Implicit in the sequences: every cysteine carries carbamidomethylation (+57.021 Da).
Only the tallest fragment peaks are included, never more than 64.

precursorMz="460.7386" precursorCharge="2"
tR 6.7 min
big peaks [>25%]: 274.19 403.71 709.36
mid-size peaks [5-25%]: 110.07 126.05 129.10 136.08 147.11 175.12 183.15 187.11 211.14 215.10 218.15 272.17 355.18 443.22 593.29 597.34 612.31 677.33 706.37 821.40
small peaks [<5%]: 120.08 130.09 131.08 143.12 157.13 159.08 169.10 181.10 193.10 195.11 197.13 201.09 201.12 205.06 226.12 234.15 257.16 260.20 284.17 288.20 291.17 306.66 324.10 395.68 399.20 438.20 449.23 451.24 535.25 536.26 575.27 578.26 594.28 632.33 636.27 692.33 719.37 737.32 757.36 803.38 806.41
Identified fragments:
mz,ion
129.10,y1-18
130.09,y1-17
147.11,y1
187.11,a2
215.10,b2
234.15,y2
291.17,y3
536.26,y6
575.27,y7-18
593.29,y7
706.37,y8
803.38,y9-18
821.40,y9
First choice: VDLGSSAGSK
How sure: 99%
Modifications: none; Formula: C37H65N11O16; Monoisotopic mass: 919.4611 Da; Intensity explained: 21%; Source protein: H/ACA ribonucleoprotein complex subunit 2 (F2P81_024774, A0A2U9B765); Residues: 115-124; Observed mass: 919.463 Da; Order taken from the database: S5-A7

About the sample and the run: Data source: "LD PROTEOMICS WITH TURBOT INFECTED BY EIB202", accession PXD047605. The specimen is from Scophthalmus maximus. Recorded for this sample: material: liver lipid droplets; time: 48 hours post-injection; treatment: PBS injection (control). Digestion enzyme: trypsin. Instrument used: Q Exactive HF. Fragmentation used: HCD.